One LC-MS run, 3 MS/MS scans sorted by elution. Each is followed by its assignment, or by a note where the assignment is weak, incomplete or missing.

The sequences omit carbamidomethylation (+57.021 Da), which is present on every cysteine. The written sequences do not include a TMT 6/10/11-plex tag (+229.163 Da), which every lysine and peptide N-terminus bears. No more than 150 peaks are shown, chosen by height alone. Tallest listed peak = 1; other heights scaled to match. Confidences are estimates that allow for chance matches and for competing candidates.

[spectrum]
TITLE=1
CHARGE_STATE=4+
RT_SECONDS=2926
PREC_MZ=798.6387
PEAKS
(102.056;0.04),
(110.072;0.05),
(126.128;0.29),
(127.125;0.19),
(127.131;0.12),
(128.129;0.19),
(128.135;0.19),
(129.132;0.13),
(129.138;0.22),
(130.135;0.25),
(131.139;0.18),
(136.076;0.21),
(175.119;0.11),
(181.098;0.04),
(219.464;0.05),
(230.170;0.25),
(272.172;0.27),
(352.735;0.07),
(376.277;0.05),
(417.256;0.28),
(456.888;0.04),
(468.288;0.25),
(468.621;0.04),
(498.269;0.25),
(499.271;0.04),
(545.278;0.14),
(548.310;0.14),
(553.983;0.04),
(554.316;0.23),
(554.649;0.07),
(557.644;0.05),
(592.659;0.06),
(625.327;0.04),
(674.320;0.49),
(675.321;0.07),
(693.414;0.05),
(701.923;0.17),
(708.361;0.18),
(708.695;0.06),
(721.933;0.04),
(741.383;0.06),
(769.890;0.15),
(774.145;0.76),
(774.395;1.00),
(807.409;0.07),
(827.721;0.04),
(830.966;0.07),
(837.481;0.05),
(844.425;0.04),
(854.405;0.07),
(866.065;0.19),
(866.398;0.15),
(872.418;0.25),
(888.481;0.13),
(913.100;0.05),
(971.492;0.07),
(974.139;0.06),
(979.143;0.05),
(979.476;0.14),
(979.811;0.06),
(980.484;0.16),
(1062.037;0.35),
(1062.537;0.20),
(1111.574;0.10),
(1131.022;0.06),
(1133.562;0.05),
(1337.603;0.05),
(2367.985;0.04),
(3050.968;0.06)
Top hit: EGEEPTVYS[Phospho]DDEEPKDETARK
Chance of being right: 0.98
Alternative assignments: nothing close
Precursor mass error: +2.9 ppm; Share of listed intensity explained: 72%
Identified fragments: 774.40: prec-H3PO4++++ iso1; 774.15: prec-H3PO4++++; 674.32: b4; 1062.04: y14-H3PO4++; 126.13: reporter; 417.26: y5++; 230.17: tag ion; 872.42: b6; 468.29: y8+++; 130.14: reporter; 554.32: y10+++; 129.14: reporter; 136.08: Imm-Y; 1062.54: y14-H3PO4++ iso1; 128.13: reporter; 127.13: reporter; 128.14: reporter; 131.14: reporter; 701.92: y8++; 545.28: b3; 129.13: reporter; 888.48: y11++; 127.13: reporter; 1111.57: y15-H3PO4++; 675.32: b4 iso1; 352.74: y4++; 554.65: y10+++ iso1; 854.41: b6-H2O; 971.49: b7; 830.97: y10++; 1131.02: b16-H3PO4++; 592.66: y11+++; 693.41: y8-NH3++; 376.28: y1; 102.06: Imm-E; 468.62: y8+++ iso1; 844.43: a6

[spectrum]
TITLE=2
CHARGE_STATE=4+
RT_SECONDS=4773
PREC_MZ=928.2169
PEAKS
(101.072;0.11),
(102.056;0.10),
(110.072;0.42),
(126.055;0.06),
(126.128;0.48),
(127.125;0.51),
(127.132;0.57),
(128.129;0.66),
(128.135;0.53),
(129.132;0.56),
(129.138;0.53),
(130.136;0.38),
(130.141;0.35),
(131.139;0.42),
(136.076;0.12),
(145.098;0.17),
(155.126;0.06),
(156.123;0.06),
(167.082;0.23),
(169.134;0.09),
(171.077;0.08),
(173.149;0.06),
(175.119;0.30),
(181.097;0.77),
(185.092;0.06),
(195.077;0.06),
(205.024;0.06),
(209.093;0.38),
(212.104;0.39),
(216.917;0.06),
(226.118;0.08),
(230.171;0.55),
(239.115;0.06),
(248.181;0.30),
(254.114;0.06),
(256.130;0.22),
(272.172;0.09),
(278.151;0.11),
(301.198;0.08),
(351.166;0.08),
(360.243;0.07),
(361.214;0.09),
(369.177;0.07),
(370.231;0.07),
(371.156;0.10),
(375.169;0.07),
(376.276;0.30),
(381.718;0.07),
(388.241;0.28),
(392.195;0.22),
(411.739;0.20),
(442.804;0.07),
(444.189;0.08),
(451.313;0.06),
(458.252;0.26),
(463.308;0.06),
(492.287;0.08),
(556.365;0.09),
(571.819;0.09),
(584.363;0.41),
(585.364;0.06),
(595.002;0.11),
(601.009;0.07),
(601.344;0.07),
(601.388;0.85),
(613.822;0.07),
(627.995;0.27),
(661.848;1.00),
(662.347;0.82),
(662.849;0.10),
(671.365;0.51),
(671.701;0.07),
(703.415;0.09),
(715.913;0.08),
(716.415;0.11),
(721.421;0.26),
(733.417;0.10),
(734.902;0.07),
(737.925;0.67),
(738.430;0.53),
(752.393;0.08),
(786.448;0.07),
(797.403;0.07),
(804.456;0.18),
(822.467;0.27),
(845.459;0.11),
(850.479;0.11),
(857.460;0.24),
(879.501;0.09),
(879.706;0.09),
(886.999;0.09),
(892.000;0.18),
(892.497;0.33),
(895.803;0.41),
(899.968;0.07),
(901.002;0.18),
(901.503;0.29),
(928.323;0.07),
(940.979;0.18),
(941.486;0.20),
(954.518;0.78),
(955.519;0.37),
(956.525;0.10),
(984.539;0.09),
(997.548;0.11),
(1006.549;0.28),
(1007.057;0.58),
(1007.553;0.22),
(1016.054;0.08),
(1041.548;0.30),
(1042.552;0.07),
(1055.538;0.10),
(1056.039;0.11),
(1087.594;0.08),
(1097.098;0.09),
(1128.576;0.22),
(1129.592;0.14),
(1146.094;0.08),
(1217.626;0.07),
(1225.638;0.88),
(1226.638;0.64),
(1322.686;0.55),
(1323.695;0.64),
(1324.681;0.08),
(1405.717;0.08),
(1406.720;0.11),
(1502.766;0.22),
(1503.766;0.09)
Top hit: GTPVHTPKES[Phospho]PAGTPNPT[Phospho]PPSSPSVGGVPWR
Chance of being right: 0.98
Alternative assignments: nothing close
Precursor mass error: +7.5 ppm; Share of listed intensity explained: 70%; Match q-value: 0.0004
Identified fragments: 661.85: y13++; 1225.64: y12; 662.35: y13++ iso1; 954.52: y9; 737.93: b10-H3PO4++; 128.13: reporter; 1323.70: y13 iso1; 1226.64: y12 iso1; 1007.06: b16-H3PO4++ iso1; 127.13: reporter; 129.13: reporter; 1322.69: y13; 230.17: tag ion; 129.14: reporter; 128.14: reporter; 738.43: b10-H3PO4++ iso1; 671.37: y6; 127.13: reporter; 126.13: reporter; 131.14: reporter; 110.07: Imm-H; 584.36: b4; 212.10: int. PN; 130.14: reporter; 955.52: y9 iso1; 130.14: reporter; 1041.55: y10; 175.12: y1; 901.50: b7-H2O; 388.24: b2; 1006.55: b16-H3PO4++; 822.47: b6; 721.42: b5; 458.25: y3; 857.46: y8; 167.08: int. PS-H2O; 1128.58: y11; 256.13: int. GTP; 1007.55: b16-H3PO4++ iso2; 1502.77: y15-H3PO4; 411.74: b6++; 804.46: b6-H2O; 901.00: b14-H3PO4++; 850.48: b13-H3PO4++; 1056.04: b16++ iso1; 1406.72: y14-H3PO4 iso1; 1055.54: b16++; 102.06: Imm-E; 956.53: y9 iso2; 662.85: y13++ iso2; 703.42: b9++; 361.21: b5++; 1503.77: y15-H3PO4 iso1; 556.37: a4; 1405.72: y14-H3PO4; 226.12: int. PAG; 786.45: b11-H3PO4++; 369.18: int. PPSS; 1042.55: y10 iso1; 360.24: a2; 370.23: b2-H2O; 585.36: b4 iso1; 239.12: int. HT; 185.09: int. PS

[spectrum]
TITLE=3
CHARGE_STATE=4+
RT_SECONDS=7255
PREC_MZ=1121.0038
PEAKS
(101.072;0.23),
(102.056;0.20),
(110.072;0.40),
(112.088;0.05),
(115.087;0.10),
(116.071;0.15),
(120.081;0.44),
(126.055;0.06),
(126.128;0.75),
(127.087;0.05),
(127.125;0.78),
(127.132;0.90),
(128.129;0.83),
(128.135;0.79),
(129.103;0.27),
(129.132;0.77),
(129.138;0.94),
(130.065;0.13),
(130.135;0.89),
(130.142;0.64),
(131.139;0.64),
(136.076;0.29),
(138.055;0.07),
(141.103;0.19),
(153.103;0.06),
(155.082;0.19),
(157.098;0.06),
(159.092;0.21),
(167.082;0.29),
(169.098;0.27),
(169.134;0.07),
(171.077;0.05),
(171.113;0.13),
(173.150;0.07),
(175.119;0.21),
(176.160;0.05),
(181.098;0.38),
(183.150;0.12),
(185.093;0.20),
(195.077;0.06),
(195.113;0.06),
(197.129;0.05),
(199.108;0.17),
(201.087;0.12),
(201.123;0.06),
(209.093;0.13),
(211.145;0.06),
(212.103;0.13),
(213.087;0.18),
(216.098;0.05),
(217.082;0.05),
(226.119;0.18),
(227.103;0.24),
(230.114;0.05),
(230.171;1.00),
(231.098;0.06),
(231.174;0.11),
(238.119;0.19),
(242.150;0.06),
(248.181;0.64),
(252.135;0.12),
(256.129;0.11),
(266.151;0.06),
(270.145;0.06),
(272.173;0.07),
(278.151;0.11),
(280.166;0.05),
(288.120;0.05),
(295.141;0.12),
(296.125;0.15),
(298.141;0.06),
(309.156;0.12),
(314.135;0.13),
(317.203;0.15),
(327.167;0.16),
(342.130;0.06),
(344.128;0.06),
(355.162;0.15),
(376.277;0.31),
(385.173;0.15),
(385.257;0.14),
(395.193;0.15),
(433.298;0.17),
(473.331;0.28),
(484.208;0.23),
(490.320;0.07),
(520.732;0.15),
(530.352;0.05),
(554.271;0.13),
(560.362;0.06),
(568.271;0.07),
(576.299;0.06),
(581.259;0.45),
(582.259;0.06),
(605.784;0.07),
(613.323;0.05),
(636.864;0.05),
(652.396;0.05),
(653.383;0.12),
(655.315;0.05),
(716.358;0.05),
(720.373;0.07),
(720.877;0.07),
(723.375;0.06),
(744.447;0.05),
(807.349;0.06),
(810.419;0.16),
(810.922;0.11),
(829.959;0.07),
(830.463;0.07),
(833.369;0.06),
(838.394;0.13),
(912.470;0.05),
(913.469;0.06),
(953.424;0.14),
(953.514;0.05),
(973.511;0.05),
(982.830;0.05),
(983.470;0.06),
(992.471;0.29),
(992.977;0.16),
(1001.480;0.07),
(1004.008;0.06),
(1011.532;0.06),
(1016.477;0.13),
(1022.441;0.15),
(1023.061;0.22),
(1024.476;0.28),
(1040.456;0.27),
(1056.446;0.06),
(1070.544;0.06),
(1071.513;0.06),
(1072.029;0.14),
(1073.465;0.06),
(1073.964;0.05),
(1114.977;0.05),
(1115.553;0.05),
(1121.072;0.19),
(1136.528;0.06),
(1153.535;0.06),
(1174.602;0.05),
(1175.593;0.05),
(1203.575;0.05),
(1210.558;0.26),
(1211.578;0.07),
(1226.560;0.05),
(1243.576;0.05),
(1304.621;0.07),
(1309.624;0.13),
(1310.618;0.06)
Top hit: SMQFDDSIGVLQANSQGFT[Phospho]PPGM[Oxidation]DRSSPDNS[Phospho]PVHGMLR
Chance of being right: 0.50
Alternative assignments: SMQFDDSIGVLQANS[Phospho]QGFTPPGM[Oxidation]DRSSPDNS[Phospho]PVHGMLR, probability 0.15; SMQFDDSIGVLQANSQGFT[Phospho]PPGM[Oxidation]DRSS[Phospho]PDNSPVHGMLR, probability 0.10
Localization is not certain.
Identified fragments, taking the likeliest candidate: 230.17: tag ion; 129.14: reporter; 127.13: reporter; 130.14: reporter; 128.13: reporter; 128.14: reporter; 127.13: reporter; 129.13: reporter; 126.13: reporter; 131.14: reporter; 130.14: reporter; 120.08: Imm-F; 110.07: Imm-H; 1024.48: y19-H3PO4++; 1040.46: b7; 1210.56: b9; 101.07: Imm-Q; 175.12: y1; 317.20: b1; 1022.44: b7-H2O; 953.42: b6; 838.39: b5; 1309.62: b10; 554.27: y10-H3PO4++; 231.17: tag ion iso1; 1136.53: b8-NH3; 1073.47: y19++; 1310.62: b10 iso1; 1153.54: b8; 723.38: b4; 576.30: b3; 1114.98: y20-H3PO4++; 613.32: y5; 1073.96: y19++ iso1; 112.09: Imm-R-NH3

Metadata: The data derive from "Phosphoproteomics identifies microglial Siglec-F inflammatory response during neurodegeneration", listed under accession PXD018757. The sample material stems from Mus musculus. Recorded for this sample: method: TMT labelled, phosphopeptide enrichment, LC-MS/MS. Protease used: trypsin. Fragmentation method: HCD.